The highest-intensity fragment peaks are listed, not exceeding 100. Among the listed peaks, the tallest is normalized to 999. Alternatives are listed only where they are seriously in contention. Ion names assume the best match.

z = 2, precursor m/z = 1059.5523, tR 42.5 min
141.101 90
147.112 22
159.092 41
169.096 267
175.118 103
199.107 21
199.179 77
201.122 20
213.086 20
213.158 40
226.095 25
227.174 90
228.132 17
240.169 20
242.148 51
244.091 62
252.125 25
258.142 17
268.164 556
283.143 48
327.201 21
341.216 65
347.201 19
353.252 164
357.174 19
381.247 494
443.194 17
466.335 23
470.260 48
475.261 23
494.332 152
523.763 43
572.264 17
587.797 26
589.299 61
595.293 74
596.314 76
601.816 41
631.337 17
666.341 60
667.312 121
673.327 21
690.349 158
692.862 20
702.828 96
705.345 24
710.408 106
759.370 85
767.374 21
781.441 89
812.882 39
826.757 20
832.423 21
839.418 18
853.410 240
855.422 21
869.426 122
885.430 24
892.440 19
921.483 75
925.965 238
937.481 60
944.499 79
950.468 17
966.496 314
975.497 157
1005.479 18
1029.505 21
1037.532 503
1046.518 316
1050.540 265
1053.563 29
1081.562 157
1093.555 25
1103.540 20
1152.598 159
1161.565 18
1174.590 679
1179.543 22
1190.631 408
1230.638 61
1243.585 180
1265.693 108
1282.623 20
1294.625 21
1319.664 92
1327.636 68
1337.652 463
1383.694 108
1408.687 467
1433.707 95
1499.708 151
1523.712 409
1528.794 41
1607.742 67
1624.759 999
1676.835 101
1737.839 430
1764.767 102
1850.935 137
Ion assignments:
y1: 175.118
y3: 347.201
y4: 475.261
y5: 589.299
y6: 690.349
y7: 853.410
y8: 966.496
y9: 1037.532
y10: 1174.590
y10^2: 587.797
y11: 1337.652
y12: 1408.687
y13: 1523.712
y14: 1624.759
y14^2: 812.882
y15: 1737.839
y15^2: 869.426
y16: 1850.935
y16^2: 925.965
y17^2: 975.497
b2: 169.096
b3: 268.164
b4: 381.247
b5: 494.332
b7: 710.408
b8: 781.441
b9: 944.499
b10: 1081.562
b11: 1152.598
y6-NH3: 673.327
y14-NH3: 1607.742
a2: 141.101
a3: 240.169
a4: 353.252
a5: 466.335
a10: 1053.563
precursor-H2O^2: 1050.540
internal LI-CO: 199.179
internal VL: 213.158
internal LI: 227.174
Proposed sequence: PAVLITDAYHALYTNQTAR (confident, 99%)
Calculated monoisotopic mass: 2117.0906 Da
Precursor mass error: -0.2 ppm
Residues whose order the peaks leave open: P1-A2, T17-A18

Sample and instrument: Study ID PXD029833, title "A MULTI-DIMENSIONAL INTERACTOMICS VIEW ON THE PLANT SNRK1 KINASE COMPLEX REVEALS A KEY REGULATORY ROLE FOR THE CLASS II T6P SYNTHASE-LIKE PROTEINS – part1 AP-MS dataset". Species sampled: Arabidopsis thaliana. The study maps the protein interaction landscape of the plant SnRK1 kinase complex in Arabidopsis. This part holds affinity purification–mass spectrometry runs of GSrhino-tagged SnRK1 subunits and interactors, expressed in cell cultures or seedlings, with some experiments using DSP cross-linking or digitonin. The proteins were cleaved with trypsin.